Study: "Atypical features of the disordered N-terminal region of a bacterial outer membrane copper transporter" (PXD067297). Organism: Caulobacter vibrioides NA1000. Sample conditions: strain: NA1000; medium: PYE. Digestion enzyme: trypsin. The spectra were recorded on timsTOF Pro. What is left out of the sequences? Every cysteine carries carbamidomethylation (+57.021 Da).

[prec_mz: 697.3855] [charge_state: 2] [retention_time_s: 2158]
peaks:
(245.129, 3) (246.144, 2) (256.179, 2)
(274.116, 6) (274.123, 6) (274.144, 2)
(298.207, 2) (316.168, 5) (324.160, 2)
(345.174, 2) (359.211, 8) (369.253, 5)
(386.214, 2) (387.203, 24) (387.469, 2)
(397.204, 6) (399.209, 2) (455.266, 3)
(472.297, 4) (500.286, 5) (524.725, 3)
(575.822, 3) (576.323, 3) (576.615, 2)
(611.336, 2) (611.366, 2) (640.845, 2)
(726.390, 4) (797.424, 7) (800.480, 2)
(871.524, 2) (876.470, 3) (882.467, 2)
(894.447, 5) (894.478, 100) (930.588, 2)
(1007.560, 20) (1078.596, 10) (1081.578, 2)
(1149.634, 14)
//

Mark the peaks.
399.209 is y(3)+ +HSR, 611.366 is y(5)+ +LV, 726.390 is y(6)+ +D, 797.424 is y(7)+ +A, 894.478 is y(8)+ +P, 1007.560 is y(9)+ +L, 1078.596 is y(10)+ +A, 1149.634 is y(11)+ +A, 640.845 is y(12)++ +M, 245.129 is b(2)+ +IM, 316.168 is b(3)+ +A, 387.203 is b(4)+ +A, 500.286 is b(5)+ +L, 876.470 is y(8)-H2O+, 359.211 is a(4)+, 472.297 is a(5)+, 274.123 is int MAA, 397.204 is int LPAD

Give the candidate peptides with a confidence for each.
IMAALPADLVHSR
Probability correct: 0.99